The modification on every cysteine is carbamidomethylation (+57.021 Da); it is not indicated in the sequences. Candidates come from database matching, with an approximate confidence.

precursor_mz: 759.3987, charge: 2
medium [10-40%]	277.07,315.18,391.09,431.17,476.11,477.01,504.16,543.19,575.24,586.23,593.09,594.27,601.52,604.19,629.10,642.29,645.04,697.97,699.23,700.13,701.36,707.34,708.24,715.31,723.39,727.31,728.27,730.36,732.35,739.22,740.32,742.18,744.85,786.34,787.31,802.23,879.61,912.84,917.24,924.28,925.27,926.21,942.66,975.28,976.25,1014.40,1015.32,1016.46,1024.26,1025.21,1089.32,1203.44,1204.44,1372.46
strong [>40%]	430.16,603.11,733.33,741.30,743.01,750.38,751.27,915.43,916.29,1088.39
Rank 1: FENLVESGVIDPAK
Certainty: very high
Monoisotopic mass: 1516.7773 Da
Error: +3.6 ppm
Explained intensity: 46%
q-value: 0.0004
Annotation:
m/z 277.07: b2
m/z 315.18: y3
m/z 391.09: b3
m/z 430.16: y4
m/z 476.11: a4
m/z 504.16: b4
m/z 543.19: y5
m/z 575.24: a5
m/z 586.23: b5-NH3
m/z 603.11: b5
m/z 604.19: b5 iso1
m/z 642.29: y6
m/z 699.23: y7
m/z 715.31: b6-NH3
m/z 732.35: b6
m/z 750.38: p-H2O²⁺
m/z 786.34: y8
m/z 802.23: b7-NH3
m/z 915.43: y9
m/z 975.28: b9
m/z 1014.40: y10
m/z 1015.32: y10 iso1
m/z 1088.39: b10
m/z 1089.32: b10 iso1
m/z 1203.44: b11
m/z 1204.44: b11 iso1

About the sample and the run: Proteolysis: trypsin. The fragments were produced by CID. Fragments were measured at unit resolution, so match them within 0.5 m/z.